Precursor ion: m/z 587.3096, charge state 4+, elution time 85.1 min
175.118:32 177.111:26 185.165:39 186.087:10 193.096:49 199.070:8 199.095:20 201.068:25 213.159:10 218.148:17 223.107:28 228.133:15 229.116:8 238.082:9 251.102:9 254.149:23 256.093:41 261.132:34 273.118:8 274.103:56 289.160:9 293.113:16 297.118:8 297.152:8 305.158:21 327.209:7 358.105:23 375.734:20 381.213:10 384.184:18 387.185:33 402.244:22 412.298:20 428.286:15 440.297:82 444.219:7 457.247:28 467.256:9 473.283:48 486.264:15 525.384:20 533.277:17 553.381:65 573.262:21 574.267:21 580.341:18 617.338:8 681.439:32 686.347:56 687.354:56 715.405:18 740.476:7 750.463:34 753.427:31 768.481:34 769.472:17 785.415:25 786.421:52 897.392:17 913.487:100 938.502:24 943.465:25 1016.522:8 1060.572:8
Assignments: {"218.148": "y2 +AK", "381.213": "y3 +Y", "617.338": "y5 +HV", "913.487": "y8 +PAQ", "457.247": "y8++", "327.209": "b3 +RGL", "440.297": "b4 +I", "553.381": "b5 +L", "681.439": "b6 +Q", "1060.572": "b9 +SYE", "750.463": "b7-H2O", "375.734": "b7-H2O++", "525.384": "a5", "273.118": "int. ANS"}
Ranking:
1) RGLILQSYEANSTPAQHVYAK	firm
Mods: none
Elemental formula: C104H164N30O32
Share of listed intensity explained: 28%
Bonds covered: 9 of 20
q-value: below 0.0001
Protein: NAD-dependent malic enzyme, mitochondrial (MAE1, P36013)
Measured neutral mass: 2345.209 Da
Residues whose order the peaks leave open: R1-L3, S7-E9, A10-T13, P14-Q16, H17-V18, A20-K21

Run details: Source species: Saccharomyces cerevisiae. Recorded for this sample: material: whole cell lysate, affinity pulldown eluate; medium: YPD; time: mid-exponential phase. Peptides were produced with trypsin as the protease. Run on Q Exactive.